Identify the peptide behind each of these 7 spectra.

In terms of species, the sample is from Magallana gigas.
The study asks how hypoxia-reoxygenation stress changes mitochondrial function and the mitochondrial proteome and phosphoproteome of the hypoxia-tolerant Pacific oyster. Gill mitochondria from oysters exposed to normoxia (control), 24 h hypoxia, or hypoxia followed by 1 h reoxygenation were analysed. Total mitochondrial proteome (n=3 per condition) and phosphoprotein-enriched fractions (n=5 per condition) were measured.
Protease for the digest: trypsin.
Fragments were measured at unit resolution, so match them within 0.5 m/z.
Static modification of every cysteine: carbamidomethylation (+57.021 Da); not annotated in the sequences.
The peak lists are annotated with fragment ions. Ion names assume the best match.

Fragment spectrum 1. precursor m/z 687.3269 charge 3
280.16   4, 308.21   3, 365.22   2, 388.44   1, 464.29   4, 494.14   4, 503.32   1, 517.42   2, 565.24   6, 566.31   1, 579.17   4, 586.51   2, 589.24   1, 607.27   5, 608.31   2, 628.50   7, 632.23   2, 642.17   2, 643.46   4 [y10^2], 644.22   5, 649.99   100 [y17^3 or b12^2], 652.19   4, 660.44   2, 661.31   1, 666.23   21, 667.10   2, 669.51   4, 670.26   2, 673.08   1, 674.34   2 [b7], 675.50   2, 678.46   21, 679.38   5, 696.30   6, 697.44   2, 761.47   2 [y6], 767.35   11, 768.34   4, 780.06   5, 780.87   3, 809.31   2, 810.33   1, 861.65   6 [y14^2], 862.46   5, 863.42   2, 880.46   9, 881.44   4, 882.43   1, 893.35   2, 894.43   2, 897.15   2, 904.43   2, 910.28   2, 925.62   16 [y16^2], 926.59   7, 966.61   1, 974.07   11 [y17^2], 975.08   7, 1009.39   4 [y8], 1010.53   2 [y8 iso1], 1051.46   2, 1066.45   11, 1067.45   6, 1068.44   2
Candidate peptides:
* IPGAYGDTEM[+15.9949]FTEEDIKK | 90%
Theoretical neutral mass: 2058.9456 Da; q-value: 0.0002; Observed mass: 2058.959 Da; Order not shown by the fragments: G3-A4, Y5-D7, E9-M10, F11-T12, E13-K18

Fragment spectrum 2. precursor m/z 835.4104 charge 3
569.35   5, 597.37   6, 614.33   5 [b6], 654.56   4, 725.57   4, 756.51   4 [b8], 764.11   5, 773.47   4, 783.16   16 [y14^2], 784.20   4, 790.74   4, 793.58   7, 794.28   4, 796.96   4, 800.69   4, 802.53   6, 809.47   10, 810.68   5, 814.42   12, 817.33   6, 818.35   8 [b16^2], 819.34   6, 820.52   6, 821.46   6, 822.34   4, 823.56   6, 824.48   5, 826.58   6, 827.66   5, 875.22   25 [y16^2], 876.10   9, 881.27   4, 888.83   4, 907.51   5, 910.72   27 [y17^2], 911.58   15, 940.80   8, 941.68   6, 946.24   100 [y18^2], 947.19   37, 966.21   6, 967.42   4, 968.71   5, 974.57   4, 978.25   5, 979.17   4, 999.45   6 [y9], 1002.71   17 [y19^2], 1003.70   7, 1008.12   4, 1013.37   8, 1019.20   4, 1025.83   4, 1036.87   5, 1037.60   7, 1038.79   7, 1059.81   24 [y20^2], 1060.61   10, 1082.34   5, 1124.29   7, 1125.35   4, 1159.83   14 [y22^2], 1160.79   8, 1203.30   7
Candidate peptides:
* VSAENIAAAIDDMGFEASVHSITR | 99%
Theoretical neutral mass: 2503.2013 Da; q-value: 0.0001; Observed mass: 2503.209 Da; Order not shown by the fragments: V1-S2, A3-E4, A9-I10, D11-F15, A17-R24

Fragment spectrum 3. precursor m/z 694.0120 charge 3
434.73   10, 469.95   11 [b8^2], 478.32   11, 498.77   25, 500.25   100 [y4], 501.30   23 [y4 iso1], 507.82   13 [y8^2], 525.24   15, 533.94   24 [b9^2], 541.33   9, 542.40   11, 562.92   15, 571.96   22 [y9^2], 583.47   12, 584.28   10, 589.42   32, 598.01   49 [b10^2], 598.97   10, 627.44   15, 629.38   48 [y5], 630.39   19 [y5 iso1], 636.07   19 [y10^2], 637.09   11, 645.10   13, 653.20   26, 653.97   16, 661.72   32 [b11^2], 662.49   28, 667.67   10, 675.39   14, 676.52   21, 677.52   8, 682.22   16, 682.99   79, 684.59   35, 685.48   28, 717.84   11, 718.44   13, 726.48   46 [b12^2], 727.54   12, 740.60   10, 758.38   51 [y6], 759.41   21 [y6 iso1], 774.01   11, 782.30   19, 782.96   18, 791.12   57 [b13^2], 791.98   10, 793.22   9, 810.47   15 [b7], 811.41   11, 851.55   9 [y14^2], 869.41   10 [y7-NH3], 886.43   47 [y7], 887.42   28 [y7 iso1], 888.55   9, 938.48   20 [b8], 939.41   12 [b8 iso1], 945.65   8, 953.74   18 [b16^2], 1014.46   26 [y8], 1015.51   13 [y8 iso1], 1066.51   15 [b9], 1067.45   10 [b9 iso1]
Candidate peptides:
* IQHGFLNQQQQEEPVER | 99%
Theoretical neutral mass: 2079.0134 Da; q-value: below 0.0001; Observed mass: 2079.014 Da; Order not shown by the fragments: I1-H3, G4-N7, P14-E16

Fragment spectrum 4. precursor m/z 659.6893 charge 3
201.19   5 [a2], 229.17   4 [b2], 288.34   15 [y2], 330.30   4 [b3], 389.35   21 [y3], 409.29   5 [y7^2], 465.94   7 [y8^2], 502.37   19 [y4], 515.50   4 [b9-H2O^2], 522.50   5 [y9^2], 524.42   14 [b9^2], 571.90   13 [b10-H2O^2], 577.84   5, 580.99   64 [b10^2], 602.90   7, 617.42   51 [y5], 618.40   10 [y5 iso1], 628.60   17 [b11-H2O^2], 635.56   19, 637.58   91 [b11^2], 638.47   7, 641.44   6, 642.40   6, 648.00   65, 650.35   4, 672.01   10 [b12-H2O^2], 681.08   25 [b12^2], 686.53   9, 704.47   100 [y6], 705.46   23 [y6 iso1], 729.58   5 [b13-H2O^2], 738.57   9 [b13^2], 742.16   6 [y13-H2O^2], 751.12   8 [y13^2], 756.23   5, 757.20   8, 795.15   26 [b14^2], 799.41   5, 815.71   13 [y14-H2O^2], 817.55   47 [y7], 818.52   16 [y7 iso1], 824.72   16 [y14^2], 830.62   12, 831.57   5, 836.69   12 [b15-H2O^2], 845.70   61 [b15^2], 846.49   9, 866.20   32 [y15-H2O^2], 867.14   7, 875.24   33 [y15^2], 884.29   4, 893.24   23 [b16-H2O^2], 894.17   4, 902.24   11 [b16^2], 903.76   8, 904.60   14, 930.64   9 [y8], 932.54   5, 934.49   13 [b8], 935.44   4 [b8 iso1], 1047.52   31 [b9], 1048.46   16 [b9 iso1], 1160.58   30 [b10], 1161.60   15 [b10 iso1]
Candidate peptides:
* DLTFQEAEILLSDLTLR | 99%
Theoretical neutral mass: 1976.0466 Da; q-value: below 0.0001; Observed mass: 1976.046 Da; Order not shown by the fragments: D1-L2, Q5-E8

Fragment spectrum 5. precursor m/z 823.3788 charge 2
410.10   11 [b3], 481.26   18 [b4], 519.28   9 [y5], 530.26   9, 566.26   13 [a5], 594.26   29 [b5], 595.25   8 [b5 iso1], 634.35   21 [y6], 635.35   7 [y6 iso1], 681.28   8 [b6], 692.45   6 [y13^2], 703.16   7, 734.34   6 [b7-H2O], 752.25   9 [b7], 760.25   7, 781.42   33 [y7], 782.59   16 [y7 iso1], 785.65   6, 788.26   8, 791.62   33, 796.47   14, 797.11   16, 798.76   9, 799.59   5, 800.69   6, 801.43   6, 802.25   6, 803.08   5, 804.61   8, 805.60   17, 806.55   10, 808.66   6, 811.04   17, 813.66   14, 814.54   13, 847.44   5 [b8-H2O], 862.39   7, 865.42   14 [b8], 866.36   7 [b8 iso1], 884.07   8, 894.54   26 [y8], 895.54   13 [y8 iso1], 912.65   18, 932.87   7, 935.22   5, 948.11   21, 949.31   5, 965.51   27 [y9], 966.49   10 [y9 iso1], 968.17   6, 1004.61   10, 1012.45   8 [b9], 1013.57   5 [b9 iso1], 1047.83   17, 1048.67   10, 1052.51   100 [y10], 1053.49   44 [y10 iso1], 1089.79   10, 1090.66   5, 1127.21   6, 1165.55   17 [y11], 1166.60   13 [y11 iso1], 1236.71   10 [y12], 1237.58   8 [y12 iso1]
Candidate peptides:
* M[+15.9949]DM[+15.9949]AISALFDGDLSK | 99%
Theoretical neutral mass: 1644.7375 Da; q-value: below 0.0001; Observed mass: 1644.743 Da; Order not shown by the fragments: M1-D2, G11-K15

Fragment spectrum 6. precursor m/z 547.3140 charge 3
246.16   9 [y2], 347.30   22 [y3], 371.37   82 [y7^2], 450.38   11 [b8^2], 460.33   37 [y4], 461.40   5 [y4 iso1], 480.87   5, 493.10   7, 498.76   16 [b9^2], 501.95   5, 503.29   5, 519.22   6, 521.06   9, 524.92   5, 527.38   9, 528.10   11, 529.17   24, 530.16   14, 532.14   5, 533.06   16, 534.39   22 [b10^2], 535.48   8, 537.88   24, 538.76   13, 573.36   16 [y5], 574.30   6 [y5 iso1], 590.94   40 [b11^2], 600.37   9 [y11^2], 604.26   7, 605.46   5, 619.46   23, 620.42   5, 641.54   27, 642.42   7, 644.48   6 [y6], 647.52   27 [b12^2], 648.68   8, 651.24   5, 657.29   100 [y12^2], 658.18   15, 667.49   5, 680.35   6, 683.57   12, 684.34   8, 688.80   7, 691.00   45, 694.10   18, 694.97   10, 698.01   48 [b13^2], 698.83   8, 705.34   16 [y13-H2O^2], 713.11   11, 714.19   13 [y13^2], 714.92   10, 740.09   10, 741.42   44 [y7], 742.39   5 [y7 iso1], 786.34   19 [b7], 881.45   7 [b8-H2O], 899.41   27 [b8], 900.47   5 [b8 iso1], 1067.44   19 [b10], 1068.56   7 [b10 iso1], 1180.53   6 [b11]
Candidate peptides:
* VIDITEDLPALITAR | 99%
Theoretical neutral mass: 1638.9192 Da; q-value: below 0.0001; Observed mass: 1638.920 Da; Order not shown by the fragments: V1-I2, T5-D7, A14-R15

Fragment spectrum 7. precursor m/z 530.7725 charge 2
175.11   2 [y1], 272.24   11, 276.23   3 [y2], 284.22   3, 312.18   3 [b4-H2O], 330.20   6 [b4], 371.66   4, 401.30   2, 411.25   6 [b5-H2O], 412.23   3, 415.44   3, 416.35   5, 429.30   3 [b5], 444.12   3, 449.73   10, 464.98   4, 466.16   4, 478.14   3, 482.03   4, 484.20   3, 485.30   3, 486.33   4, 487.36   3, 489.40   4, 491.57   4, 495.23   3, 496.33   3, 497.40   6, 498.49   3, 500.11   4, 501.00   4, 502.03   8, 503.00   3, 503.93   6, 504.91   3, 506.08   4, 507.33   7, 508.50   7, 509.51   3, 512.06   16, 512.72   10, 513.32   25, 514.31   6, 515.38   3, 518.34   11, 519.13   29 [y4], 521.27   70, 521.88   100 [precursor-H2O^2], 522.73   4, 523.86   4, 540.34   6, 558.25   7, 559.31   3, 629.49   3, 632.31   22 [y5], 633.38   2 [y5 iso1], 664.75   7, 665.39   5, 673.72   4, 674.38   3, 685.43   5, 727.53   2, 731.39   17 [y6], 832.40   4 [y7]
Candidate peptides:
* NGGTVINETR | 99%
Theoretical neutral mass: 1059.5309 Da; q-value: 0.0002; Observed mass: 1059.530 Da; Order not shown by the fragments: N1-G3, N7-E8